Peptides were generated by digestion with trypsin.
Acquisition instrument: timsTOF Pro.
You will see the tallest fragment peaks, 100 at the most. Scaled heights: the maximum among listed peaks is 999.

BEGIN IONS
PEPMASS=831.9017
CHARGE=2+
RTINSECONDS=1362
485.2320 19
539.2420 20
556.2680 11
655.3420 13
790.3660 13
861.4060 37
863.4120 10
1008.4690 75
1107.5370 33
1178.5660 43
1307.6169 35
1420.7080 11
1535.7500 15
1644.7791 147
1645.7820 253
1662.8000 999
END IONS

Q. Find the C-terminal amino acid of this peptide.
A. Arginine (R).

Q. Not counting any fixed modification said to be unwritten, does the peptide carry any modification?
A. No modification to report.

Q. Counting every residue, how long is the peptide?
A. 14 residues.

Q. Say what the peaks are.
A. 485.2320 (b(4)); 539.2420 (b(5)-NH3); 556.2680 (b(5)); 655.3420 (b(6)); 790.3660 (y(6)); 861.4060 (y(7)); 1008.4690 (y(8)); 1107.5370 (y(9)); 1178.5660 (y(10)); 1307.6169 (y(11)); 1420.7080 (y(12)); 1662.8000 (precursor)

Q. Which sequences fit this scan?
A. QNLEAVFADEENKR
Confidence: secure, 99%